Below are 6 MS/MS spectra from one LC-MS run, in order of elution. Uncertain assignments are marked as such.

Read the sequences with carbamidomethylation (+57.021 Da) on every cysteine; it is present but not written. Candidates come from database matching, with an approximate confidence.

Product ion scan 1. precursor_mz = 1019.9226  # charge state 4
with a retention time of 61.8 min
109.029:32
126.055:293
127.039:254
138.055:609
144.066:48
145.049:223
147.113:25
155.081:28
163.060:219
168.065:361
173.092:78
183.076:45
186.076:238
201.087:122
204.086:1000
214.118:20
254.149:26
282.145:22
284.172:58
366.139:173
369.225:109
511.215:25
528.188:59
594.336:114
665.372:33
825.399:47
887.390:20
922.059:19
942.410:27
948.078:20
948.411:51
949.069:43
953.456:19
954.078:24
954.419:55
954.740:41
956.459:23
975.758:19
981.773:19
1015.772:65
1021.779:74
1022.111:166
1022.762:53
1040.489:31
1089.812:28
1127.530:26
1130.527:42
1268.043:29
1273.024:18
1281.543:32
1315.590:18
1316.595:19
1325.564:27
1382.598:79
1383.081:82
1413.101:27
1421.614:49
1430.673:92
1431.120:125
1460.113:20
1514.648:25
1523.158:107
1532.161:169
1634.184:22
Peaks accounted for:
y1	147.113
y2	284.172
y5	594.336
y6	665.372
y7	825.399
y8	953.456
y9	1040.489
y10	1127.530
y23^3	887.390
b2	201.087
b11	1315.590
y12-NH3	1281.543
b2-H2O	183.076
b3-H2O	282.145
b5-H2O	511.215
a2	173.092
HexNAc fragment oxonium	138.055
HexNAc fragment oxonium	144.066
HexNAc-2H2O oxonium	168.065
HexNAc-H2O oxonium	186.076
HexNAc oxonium	204.086
HexHexNAc oxonium	366.139
Hex2HexNAc oxonium	528.188
Y0^3	954.078
Y1^3	1021.779
Y1^2	1532.161
VN internal	214.118
Y0^3 iso1	954.419
Y1^3 iso1	1022.111
b11 iso1	1316.595
Top candidate: EAVNDCDIREICSGNSSQCAPNVHK, carrying an N-glycan of composition HexNAc2Hex5 (+1216.423 Da) at an undetermined site, probability 0.90

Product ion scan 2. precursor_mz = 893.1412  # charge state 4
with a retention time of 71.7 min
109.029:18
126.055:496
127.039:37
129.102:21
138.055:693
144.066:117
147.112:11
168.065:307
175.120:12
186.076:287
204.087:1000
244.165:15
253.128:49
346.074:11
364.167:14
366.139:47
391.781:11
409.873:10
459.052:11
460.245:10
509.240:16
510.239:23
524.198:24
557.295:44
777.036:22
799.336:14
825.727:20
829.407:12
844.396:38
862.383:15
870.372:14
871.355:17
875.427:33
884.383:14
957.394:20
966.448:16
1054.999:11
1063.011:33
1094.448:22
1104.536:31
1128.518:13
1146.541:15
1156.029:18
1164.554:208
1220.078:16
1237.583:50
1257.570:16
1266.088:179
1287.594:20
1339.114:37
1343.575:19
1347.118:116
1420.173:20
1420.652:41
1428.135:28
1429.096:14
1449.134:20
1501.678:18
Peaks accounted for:
y1	147.112
y3	364.167
y4	524.198
y6	799.336
y7	870.372
y8	957.394
y9	1094.448
y1-H2O	129.102
HexNAc fragment oxonium	138.055
HexNAc fragment oxonium	144.066
HexNAc-2H2O oxonium	168.065
HexNAc-H2O oxonium	186.076
HexNAc oxonium	204.087
HexHexNAc oxonium	366.139
Y2^3	844.396
Y0^2	1063.011
Y1^2	1164.554
Y1+Fuc^2	1237.583
Y2^2	1266.088
Y2+Fuc^2	1339.114
Y3^2	1347.118
Y4^2	1428.135
Top candidate: ARGN(HexNAc4Hex3Fuc1)GTLITFHSAFQCCGK, probability 0.90
Precursor error: +0.7 ppm
Protein match: Tetraspanin-2 (Tspan2, Q922J6)
Organism: Mus musculus

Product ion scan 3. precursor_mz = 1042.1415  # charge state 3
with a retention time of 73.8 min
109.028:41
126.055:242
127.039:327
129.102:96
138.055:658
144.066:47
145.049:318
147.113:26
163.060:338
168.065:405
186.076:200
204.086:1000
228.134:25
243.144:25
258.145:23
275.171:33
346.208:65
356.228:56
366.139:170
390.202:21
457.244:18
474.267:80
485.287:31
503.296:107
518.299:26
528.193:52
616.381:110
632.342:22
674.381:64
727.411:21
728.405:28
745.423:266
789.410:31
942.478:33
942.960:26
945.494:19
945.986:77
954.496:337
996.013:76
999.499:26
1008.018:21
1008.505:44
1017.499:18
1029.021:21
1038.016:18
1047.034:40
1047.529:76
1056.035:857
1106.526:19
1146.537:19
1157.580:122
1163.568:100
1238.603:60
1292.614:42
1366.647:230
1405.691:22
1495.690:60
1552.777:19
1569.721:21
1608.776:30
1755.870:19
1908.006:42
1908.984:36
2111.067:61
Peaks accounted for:
y1	147.113
y2	275.171
y3	346.208
y4	474.267
y6	674.381
y7	789.410
y10	1163.568
y11	1292.614
y12	1405.691
b2	228.134
b3	356.228
b4	503.296
b5	616.381
b6	745.423
y1-H2O	129.102
y2-NH3	258.145
y4-NH3	457.244
y10-NH3	1146.537
b4-H2O	485.287
b4-H2O^2	243.144
b6-H2O	727.411
HexNAc fragment oxonium	138.055
HexNAc fragment oxonium	144.066
HexNAc-2H2O oxonium	168.065
HexNAc-H2O oxonium	186.076
HexNAc oxonium	204.086
HexHexNAc oxonium	366.139
Hex2HexNAc oxonium	528.193
Y0^2	954.496
Y1^2	1056.035
Y2^2	1157.580
Y3^2	1238.603
Y1	2111.067
FLE internal	390.202
KFLE internal	518.299
Top candidate: LNKFLEPYN(HexNAc2Hex5)DSIQAQK, probability 0.90
Precursor error: +0.3 ppm
Protein match: Sodium/potassium-transporting ATPase subunit beta-2 (Atp1b2, P14231)
Organism: Mus musculus

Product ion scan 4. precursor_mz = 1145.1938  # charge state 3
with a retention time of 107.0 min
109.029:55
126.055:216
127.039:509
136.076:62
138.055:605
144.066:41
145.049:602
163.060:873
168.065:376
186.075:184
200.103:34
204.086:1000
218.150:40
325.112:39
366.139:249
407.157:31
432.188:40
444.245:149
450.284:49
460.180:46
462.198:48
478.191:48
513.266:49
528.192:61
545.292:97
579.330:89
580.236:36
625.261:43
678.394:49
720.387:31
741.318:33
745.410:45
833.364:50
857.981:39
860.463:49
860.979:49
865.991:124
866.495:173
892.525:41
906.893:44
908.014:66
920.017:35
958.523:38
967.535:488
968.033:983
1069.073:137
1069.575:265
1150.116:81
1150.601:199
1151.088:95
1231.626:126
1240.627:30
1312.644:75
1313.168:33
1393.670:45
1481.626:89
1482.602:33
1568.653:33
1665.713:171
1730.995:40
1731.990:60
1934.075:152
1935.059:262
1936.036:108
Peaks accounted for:
y3	450.284
y4	579.330
y5	678.394
y7	892.525
b5	513.266
HexNAc fragment oxonium	138.055
HexNAc fragment oxonium	144.066
HexNAc-2H2O oxonium	168.065
HexNAc-H2O oxonium	186.075
HexNAc oxonium	204.086
HexHexNAc oxonium	366.139
Hex2HexNAc oxonium	528.192
Y0^2	865.991
Y1^2	967.535
Y2^2	1069.073
Y0	1730.995
Y1	1934.075
Y0^2 iso1	866.495
Y1^2 iso1	968.033
Y2^2 iso1	1069.575
Y0 iso1	1731.990
Top candidate: VDGQLVN(HexNAc2Hex8)LTLVEFRK, probability 0.90
Precursor error: +1.6 ppm
Protein match: Contactin-associated protein 1 (Cntnap1, O54991)
Organism: Mus musculus

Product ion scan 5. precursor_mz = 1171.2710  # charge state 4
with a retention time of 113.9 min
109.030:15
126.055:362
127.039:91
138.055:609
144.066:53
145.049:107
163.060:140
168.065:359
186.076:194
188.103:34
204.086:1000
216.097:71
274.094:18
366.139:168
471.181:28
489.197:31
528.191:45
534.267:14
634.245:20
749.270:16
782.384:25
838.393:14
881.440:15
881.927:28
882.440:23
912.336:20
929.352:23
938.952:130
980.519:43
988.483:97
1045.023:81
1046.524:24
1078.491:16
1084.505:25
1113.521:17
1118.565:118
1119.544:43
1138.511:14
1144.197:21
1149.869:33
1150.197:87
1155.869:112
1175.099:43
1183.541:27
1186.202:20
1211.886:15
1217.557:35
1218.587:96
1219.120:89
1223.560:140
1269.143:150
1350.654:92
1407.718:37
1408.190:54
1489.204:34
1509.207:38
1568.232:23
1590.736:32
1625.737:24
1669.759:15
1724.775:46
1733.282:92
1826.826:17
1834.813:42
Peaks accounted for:
y4	534.267
y6	782.384
y7	881.440
y8	980.519
y15^2	881.927
y16^2	938.952
y17^2	988.483
y18^2	1045.023
y19^2	1118.565
y20^2	1175.099
y22^2	1269.143
y23^2	1350.654
y25^2	1489.204
b2	216.097
b5	489.197
b8	929.352
b5-H2O	471.181
b6-H2O	634.245
b7-NH3	749.270
b8-NH3	912.336
a2	188.103
HexNAc fragment oxonium	138.055
HexNAc fragment oxonium	144.066
HexNAc-2H2O oxonium	168.065
HexNAc-H2O oxonium	186.076
HexNAc oxonium	204.086
HexHexNAc oxonium	366.139
Hex2HexNAc oxonium	528.191
Y0^3	1155.869
Y1^3	1223.560
Top candidate: NTDGTYNYTSLFLVNSSAHREDVVFTCQVK and an N-glycan of composition HexNAc2Hex5 (+1216.423 Da), position not fixed by the fragments, probability 0.90

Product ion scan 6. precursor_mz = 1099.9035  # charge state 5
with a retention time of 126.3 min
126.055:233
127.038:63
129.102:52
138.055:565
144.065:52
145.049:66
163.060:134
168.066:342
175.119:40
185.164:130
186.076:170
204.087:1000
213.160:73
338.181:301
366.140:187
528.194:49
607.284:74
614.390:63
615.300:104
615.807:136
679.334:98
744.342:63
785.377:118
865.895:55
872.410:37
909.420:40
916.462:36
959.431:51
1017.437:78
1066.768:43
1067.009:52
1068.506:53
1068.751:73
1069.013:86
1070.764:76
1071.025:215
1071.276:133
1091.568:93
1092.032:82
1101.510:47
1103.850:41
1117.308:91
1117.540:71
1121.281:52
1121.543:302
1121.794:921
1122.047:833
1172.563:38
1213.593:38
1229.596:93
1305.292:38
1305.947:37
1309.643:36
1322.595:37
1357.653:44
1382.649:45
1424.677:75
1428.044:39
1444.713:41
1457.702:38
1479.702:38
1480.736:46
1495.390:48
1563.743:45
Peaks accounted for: no ion series assigned
Top candidate: unknown

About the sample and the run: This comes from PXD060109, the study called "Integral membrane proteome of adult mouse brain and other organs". The sample derives from Mus musculus. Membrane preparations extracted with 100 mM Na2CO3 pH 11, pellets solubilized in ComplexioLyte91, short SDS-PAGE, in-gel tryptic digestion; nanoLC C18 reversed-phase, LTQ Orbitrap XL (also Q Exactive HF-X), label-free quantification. Sample details: genotype: wild type; material: forebrain; extract: integral membrane fraction (carbonate-extracted); time: adult. Enzyme: trypsin.